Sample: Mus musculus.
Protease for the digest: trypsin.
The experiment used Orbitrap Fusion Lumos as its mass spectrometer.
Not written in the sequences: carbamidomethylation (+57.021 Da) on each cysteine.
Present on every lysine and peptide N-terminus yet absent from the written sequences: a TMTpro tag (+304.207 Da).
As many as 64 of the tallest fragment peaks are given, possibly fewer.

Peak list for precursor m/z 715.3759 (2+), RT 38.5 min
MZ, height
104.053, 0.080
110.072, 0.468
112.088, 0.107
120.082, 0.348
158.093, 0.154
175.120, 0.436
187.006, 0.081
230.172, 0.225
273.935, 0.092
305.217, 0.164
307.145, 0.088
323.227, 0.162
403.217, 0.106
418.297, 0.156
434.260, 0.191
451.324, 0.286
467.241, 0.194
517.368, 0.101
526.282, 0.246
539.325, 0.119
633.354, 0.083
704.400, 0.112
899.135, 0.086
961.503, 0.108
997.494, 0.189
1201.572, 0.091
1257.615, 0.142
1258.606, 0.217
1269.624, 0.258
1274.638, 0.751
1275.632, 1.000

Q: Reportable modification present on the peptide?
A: Negative.

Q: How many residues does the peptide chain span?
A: The peptide is 10 residues long.

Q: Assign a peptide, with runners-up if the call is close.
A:
- EAQAAEGFFR (secure, 99%)

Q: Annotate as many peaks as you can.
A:
112.088: imm(R-NH3)
120.082: imm(F)
158.093: y1-NH3
175.120: y1
305.217: cleaved tag
434.260: b1
526.282: y4
633.354: b3
704.400: b4
961.503: b7

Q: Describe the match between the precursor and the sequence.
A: Error +3.5 ppm vs. calculated m/z 715.3734.

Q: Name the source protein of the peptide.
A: Chromobox protein homolog 7 (Cbx7, Q8VDS3), residues 143 to 152.